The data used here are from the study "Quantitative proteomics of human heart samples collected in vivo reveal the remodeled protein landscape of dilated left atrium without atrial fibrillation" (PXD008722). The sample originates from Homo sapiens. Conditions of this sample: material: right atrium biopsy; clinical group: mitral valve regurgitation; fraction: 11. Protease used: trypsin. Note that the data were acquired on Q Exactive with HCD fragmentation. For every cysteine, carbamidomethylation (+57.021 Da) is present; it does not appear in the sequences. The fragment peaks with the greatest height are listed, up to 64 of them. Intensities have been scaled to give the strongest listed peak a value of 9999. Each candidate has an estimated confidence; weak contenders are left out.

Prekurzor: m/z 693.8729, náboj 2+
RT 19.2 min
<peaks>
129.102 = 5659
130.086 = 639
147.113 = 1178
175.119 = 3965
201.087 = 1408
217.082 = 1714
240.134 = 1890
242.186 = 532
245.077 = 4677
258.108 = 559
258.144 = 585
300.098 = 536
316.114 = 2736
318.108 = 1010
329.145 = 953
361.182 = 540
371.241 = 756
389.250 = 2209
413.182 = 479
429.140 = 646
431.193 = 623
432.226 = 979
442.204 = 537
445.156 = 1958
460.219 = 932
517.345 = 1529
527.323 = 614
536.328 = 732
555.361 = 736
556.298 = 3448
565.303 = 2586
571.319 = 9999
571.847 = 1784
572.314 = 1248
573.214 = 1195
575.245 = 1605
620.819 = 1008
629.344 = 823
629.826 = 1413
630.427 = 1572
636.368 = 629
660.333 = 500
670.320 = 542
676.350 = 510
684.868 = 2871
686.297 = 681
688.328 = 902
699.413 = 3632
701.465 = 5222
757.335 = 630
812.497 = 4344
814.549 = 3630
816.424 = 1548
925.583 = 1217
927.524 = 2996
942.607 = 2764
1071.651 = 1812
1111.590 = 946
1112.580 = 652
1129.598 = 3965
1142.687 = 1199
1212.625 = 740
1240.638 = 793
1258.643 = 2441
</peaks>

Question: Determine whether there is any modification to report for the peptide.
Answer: Modified: yes (oxidation on W3).

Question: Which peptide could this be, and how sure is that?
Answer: KEW[Oxidation]DLKPIADR
Certainty: good

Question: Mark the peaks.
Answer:
m/z 571.319: y5
m/z 812.497: y7
m/z 175.119: y1
m/z 1129.598: y9
m/z 699.413: y6
m/z 556.298: y9-H2O²⁺
m/z 927.524: y8
m/z 684.868: precursor-H2O²⁺
m/z 565.303: y9²⁺
m/z 1258.643: y10
m/z 240.134: b2-H2O
m/z 575.245: b4
m/z 816.424: b6
m/z 629.826: y10²⁺
m/z 318.108: internal-W[Oxidation]D
m/z 620.819: y10-H2O²⁺
m/z 432.226: a3
m/z 1111.590: y9-H2O
m/z 460.219: b3
m/z 688.328: b5
m/z 1240.638: y10-H2O
m/z 1212.625: b10
m/z 1112.580: y9-NH3
m/z 431.193: internal-W[Oxidation]DL
m/z 258.144: b2
m/z 670.320: b5-H2O
m/z 361.182: y3
m/z 442.204: b3-H2O
m/z 242.186: internal-LK
m/z 660.333: a5